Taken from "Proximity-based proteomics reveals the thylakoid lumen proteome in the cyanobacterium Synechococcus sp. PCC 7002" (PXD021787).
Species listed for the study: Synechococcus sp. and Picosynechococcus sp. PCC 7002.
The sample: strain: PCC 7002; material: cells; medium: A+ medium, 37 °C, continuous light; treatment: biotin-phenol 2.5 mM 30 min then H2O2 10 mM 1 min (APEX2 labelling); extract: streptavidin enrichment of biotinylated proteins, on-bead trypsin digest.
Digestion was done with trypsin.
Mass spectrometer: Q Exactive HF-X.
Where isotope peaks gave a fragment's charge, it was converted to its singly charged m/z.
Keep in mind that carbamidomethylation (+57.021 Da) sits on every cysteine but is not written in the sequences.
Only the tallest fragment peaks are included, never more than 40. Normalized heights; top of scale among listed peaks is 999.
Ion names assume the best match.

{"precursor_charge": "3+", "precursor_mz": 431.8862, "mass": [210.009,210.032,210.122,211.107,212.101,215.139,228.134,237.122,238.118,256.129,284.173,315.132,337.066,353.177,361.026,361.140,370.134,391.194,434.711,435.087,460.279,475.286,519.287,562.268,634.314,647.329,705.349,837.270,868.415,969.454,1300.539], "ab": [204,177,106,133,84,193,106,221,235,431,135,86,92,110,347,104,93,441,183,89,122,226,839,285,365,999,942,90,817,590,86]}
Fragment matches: 210.122 b3-H2O, 228.134 b3, 238.118 internal GPT-H2O, 256.129 internal GPT, 353.177 y6++, 391.194 y3, 434.711 y7++, 519.287 y4, 562.268 y10++, 634.314 y5, 705.349 y6, 868.415 y7, 969.454 y8
Leading candidate: GIGPTYADKSER
Confidence: 0.99
Other candidates: none found
Calculated mass: 1292.6361 Da | Explained intensity: 61% | Bonds covered: 8 of 11 | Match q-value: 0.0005 | Residues the ladder does not order: G1-I2, S10-R12